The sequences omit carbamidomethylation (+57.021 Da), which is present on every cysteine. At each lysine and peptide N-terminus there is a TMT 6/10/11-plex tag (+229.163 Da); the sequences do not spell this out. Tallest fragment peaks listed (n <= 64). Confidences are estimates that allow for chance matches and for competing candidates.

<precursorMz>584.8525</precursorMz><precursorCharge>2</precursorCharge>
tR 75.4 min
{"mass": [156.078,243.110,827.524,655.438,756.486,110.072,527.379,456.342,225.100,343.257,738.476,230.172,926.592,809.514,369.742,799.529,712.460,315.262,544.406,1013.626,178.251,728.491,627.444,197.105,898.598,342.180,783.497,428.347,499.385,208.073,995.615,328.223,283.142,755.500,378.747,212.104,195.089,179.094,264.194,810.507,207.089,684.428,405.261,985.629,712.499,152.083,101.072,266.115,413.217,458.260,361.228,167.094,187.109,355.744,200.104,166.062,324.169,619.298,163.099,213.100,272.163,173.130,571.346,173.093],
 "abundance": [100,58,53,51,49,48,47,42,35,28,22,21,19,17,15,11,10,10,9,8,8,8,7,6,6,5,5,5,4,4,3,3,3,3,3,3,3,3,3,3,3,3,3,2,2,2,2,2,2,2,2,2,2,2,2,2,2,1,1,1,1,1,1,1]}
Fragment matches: [(156.08, "y1"), (243.11, "y2"), (827.52, "b6"), (655.44, "b4"), (756.49, "b5"), (110.07, "imm H"), (527.38, "b3"), (456.34, "b2"), (225.10, "y2-H2O"), (343.26, "b1"), (738.48, "b5-H2O"), (230.17, "intact tag"), (926.59, "b7"), (809.51, "b6-H2O"), (799.53, "a6"), (315.26, "a1"), (1013.63, "b8"), (728.49, "a5"), (627.44, "a4"), (898.60, "a7"), (342.18, "y3"), (428.35, "a2"), (499.39, "a3"), (995.62, "b8-H2O"), (985.63, "a8"), (101.07, "imm Q"), (413.22, "y4"), (187.11, "VS internal"), (200.10, "AQ internal"), (324.17, "y3-H2O"), (272.16, "TAV internal"), (173.09, "TA internal")]
Sequences that fit: {"LLAQTAVSH": 0.99}
Elemental formula: C49[13C]4H90N13[15N]O15
Matched intensity: 85%
Backbone bonds with an ion: 8 of 8
Protein's organism: Desulfitobacterium hafniense
Observed mass: 1167.690 Da
Residues whose order the peaks leave open: none

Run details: The sample was prepared from Desulfitobacterium hafniense DCB-2. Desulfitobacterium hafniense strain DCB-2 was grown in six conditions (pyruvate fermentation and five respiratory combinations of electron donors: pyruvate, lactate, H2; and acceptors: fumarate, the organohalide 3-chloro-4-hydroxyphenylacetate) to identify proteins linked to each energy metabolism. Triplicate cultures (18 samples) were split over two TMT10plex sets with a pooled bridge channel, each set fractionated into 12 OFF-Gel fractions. Conditions of this sample: strain: DCB-2; material: cells; extract: OFF-Gel peptide fraction; fraction: 10. Proteins were subjected to digestion with trypsin. Measured on Orbitrap Fusion Lumos (HCD).